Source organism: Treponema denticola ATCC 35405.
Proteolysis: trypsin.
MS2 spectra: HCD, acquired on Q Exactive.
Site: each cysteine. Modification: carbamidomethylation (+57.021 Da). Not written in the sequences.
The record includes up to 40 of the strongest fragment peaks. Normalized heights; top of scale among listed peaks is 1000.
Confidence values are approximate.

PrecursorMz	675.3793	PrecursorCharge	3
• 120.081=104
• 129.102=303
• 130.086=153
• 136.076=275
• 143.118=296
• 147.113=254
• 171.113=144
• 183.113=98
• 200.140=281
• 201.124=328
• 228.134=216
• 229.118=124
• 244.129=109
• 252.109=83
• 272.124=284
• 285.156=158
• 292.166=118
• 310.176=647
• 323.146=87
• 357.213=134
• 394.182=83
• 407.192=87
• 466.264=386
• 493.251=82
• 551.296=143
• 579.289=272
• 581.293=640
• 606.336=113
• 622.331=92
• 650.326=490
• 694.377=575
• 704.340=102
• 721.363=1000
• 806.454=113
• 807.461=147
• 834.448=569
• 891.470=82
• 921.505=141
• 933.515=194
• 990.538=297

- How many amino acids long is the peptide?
  19 residues.

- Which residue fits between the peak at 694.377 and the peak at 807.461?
  For a gap of 113.084, the match is leucine or isoleucine (L/I), with residue mass 113.084.

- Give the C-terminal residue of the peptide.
  Lysine, symbol K.

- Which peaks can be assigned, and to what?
  y1 +K at 147.113 | y2 +Y at 310.176 | y4 +GV at 466.264 | y5 +N(deam) at 581.293 | y6 +L at 694.377 | y7 +I at 807.461 | y8 +N at 921.505 | b2 +DI at 229.118 | b5 +VNH at 579.289 | b6 +A at 650.326 | b7 +A at 721.363 | b8 +L at 834.448 | b9 +V at 933.515 | b10 +G at 990.538 | y1-H2O at 129.102 | y1-NH3 at 130.086 | y2-H2O at 292.166 | b7-NH3 at 704.340 | a2 at 201.124 | a5 at 551.296 | a6 at 622.331 | a8 at 806.454 | internal GL-CO at 143.118 | internal GL at 171.113 | internal LN-CO at 200.140 | internal LN at 228.134 | internal NH at 252.109 | internal N(deam)GV at 272.124 | internal GLN at 285.156 | internal NHA at 323.146 | internal NHAA at 394.182 | imm Y at 136.076

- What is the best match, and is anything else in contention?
  1) DIVNHAALVGLNILN(deam)GVYK | firm, 99%

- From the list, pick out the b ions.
  b2, b5, b6, b7, b8, b9 and b10.